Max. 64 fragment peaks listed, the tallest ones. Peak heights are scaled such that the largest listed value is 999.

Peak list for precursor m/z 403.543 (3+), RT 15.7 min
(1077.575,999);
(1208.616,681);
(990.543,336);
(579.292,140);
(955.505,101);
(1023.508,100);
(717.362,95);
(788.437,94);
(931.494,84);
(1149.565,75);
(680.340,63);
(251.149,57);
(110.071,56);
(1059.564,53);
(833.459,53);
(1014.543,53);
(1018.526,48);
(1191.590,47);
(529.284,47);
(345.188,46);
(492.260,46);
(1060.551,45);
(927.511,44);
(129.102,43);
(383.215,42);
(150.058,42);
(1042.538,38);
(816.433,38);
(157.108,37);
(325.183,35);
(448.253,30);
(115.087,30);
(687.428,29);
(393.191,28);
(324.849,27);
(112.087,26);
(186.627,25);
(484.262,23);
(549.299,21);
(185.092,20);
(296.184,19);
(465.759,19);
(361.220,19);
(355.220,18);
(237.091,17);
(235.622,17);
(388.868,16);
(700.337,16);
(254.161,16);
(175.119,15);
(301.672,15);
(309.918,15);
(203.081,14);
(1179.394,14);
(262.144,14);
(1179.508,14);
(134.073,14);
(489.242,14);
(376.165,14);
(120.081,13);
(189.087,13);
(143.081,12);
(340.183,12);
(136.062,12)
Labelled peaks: 150.058 -> y1 +M; 237.091 -> y2 +S; 393.191 -> y3 +R; 492.260 -> y4 +V; 579.292 -> y5 +S; 680.340 -> y6 +T; 157.108 -> b2²⁺ +RR; 529.284 -> b4 +SE; 717.362 -> b6 +TS; 816.433 -> b7 +V; 1059.564 -> b9 +RS; 376.165 -> y3-NH3; 296.184 -> b2-NH3; 383.215 -> b3-NH3; 700.337 -> b6-NH3; 955.505 -> b8-NH3; 1042.538 -> b9-NH3; 788.437 -> a7; 1208.616 -> precursor; 112.087 -> imm(R-NH3)
Interpretation: RRSETSVRSM
Confidence: firm
PTMs: none; Share of listed intensity explained: 38%; Cleavages seen: 7 of 9; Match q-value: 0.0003; Source protein: Schlafen family member 11 (SLFN11, Q7Z7L1); Observed mass: 1207.607 Da; Order not shown by the fragments: S3-E4

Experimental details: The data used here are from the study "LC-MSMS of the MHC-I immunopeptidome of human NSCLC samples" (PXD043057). Biological source: Homo sapiens. Sample details: material: lung tumor tissue; clinical group: non-small cell lung carcinoma; extract: MHC class I immunoprecipitation (W6/32), eluted peptides. No protease step here; the peptides were measured undigested. The peptides were measured on orbitrap.